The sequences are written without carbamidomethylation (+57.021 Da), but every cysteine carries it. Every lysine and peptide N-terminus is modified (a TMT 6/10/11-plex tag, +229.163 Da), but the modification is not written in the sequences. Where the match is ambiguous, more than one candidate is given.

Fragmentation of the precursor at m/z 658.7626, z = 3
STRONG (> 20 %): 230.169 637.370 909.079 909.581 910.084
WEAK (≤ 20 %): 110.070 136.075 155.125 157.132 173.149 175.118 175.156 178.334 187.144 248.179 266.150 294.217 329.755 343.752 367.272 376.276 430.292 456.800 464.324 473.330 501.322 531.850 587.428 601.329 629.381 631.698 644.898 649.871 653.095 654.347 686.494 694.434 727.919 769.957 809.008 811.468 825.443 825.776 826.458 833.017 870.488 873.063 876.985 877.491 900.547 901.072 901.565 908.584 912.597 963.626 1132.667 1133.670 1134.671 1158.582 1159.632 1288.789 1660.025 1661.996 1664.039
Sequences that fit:
  KVPEVTEKK (confidence 99%)
Formula: C79[13C]16H164N16[15N]4O23
Theoretical neutral mass: 1973.2696 Da
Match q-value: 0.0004
Taxon: Homo sapiens
Neutral mass: 1973.266 Da
Stretches of unproven order: P3-E4, T6-E7
Marked peaks: 230.169 -> tag ion | 294.217 -> b1++ | 343.752 -> b2++ | 367.272 -> y2++ | 376.276 -> y1+ | 456.800 -> b4++ | 531.850 -> y5++ | 587.428 -> b1+ | 644.898 -> y7++ | 653.095 -> precursor-NH3+++ | 686.494 -> b2+ | 694.434 -> y8++ | 912.597 -> b4+ | 963.626 -> y4+ | 1288.789 -> y7+

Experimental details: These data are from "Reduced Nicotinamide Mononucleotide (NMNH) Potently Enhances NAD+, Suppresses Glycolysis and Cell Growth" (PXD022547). The sample analysed here came from Homo sapiens. The sample: material: cultured cells. Cleavage enzyme: trypsin. Fragmentation was carried out by HCD, with Orbitrap Fusion Lumos as the instrument.